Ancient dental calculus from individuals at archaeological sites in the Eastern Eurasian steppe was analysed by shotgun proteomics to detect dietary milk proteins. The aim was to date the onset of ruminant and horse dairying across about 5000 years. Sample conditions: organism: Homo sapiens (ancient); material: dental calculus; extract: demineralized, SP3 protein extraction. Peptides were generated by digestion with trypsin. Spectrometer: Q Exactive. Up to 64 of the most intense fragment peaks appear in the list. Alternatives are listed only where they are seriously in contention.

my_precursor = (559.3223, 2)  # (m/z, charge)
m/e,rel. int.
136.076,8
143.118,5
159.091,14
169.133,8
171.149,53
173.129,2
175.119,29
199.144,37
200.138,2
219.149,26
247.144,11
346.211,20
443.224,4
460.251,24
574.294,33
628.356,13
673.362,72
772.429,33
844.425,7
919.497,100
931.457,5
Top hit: VVFVVNPTSR, probability 99%
Modifications: none
Chemical formula: C51H84N14O14
Calculated monoisotopic mass: 1116.6291 Da
Precursor error: +0.8 ppm
Matched intensity: 87%
Cleavages seen: 6 of 9
Residues whose order the peaks leave open: P7-S9
Annotated peaks: 919.497: y8; 673.362: y6; 171.149: a2; 199.144: b2; 772.429: y7; 574.294: y5; 175.119: y1; 219.149: int(VF-CO); 460.251: y4; 346.211: b3; 247.144: int(VF); 443.224: y4-NH3